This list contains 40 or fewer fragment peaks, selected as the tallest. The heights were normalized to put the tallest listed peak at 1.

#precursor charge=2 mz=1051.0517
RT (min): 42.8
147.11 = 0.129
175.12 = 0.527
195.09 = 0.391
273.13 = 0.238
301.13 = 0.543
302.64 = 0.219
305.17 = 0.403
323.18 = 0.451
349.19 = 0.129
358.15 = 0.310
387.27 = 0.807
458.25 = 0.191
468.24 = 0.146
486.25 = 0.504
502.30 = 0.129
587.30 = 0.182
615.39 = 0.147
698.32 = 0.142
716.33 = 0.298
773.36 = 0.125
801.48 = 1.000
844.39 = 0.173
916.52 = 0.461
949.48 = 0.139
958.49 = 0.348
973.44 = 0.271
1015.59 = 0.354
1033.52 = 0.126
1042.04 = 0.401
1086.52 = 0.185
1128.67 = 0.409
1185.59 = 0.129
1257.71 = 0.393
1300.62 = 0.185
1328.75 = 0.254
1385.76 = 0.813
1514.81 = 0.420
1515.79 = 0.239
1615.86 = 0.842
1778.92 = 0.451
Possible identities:
* VEEIFPQ(+0.98)GNASAELAKQIR (prob. 30%)
Neutral mass: 2100.089 Da
Interpreted peaks:
  175.12 y1
  615.39 y5
  1015.59 y9
  1257.71 y12
  844.39 b7
  1086.52 b10
  1042.04 precursor-18(2+)

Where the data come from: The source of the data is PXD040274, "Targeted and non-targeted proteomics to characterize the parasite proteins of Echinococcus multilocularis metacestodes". The sample is from Echinococcus multilocularis. Sample conditions: material: metacestode vesicle tissue; method: nanoLC C18, Q Exactive, data-dependent label-free. For digestion, trypsin was used. Fragmentation method: HCD.